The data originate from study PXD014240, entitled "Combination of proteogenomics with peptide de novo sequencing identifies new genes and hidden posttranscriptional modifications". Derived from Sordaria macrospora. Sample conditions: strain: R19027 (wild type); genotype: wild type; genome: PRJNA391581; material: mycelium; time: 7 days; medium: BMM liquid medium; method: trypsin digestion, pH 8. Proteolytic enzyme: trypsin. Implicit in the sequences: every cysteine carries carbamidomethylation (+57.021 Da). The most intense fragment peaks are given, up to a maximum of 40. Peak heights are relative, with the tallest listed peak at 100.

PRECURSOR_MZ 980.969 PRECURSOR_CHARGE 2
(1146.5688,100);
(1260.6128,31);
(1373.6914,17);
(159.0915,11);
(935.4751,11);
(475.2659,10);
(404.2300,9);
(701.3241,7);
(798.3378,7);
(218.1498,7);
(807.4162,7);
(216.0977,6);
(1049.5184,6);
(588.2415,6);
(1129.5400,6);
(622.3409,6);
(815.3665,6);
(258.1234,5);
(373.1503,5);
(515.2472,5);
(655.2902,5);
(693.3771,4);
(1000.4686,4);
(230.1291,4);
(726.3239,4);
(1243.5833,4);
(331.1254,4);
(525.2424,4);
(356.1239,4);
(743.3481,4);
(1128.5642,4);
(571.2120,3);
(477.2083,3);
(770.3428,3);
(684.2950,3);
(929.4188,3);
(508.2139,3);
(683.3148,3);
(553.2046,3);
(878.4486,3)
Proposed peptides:
#1 WAN(deam)SQLNPNGANAFAWAK | confident
Mods: deamidation on N3; Chemical formula: C89H125N25O26; Share of listed intensity explained: 88%; Species: Sordaria macrospora; Observed mass: 1959.923 Da; Order not shown by the fragments: W1-A2, S4-Q5, A17-K18
Interpreted peaks: 1146.5688 = y11, 1260.6128 = y12, 1373.6914 = y13, 159.0915 = imm. W, 935.4751 = y9, 475.2659 = y4, 404.2300 = y3, 701.3241 = b6, 798.3378 = b7-NH3, 218.1498 = y2, 807.4162 = y7, 216.0977 = internal-SQ, 1049.5184 = y10, 588.2415 = b5, 1129.5400 = y11-NH3, 622.3409 = y5, 815.3665 = b7, 258.1234 = b2, 373.1503 = b3, 693.3771 = y6, 230.1291 = a2, 1243.5833 = y12-NH3, 331.1254 = internal-N(deam)SQ, 525.2424 = internal-PNGANA, 356.1239 = b3-NH3, 571.2120 = b5-NH3, 684.2950 = b6-NH3, 683.3148 = b6-H2O, 878.4486 = y8